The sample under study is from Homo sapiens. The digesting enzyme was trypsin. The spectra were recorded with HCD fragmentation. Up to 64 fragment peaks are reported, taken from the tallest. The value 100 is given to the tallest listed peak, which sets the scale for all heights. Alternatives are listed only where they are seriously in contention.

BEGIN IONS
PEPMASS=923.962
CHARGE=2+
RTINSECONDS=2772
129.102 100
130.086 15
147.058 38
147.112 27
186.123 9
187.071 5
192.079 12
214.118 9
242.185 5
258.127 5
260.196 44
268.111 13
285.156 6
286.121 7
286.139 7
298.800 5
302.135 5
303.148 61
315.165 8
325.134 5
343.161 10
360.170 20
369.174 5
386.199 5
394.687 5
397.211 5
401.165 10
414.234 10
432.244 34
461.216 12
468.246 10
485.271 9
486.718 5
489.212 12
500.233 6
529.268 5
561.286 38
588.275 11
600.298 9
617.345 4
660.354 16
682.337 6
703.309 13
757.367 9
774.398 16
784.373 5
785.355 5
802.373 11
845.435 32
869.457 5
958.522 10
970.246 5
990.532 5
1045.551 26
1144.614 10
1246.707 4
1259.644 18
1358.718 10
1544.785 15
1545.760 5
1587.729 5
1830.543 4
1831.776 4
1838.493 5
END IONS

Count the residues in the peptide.
17 residues in total.

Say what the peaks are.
{"y1-H2O": 129.102, "y1-NH3": 130.086, "a1": 147.058, "y1": 147.112, "internal KG": 186.123, "internal GE": 187.071, "internal NV": 214.118, "y2-H2O": 242.185, "y2": 260.196, "internal ANV": 285.156, "b2-NH3": 286.121, "internal GEV": 286.139, "internal DVS": 302.135, "b2": 303.148, "internal KGE": 315.165, "internal NVE": 343.161, "b3": 360.170, "internal GEVD": 401.165, "y4-H2O": 414.234, "y4": 432.244, "a4": 461.216, "b4": 489.212, "y5": 561.286, "b5": 588.275, "y6": 660.354, "b6": 703.309, "y7-NH3": 757.367, "y7": 774.398, "b7-NH3": 785.355, "b7": 802.373, "y8": 845.435, "y9": 958.522, "y10": 1045.551, "y11": 1144.614, "y12": 1259.644, "y13": 1358.718, "y15": 1544.785, "b15": 1587.729}

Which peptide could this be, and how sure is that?
[Carbamyl]-MKGEVDVSLANVEGDLK - 99%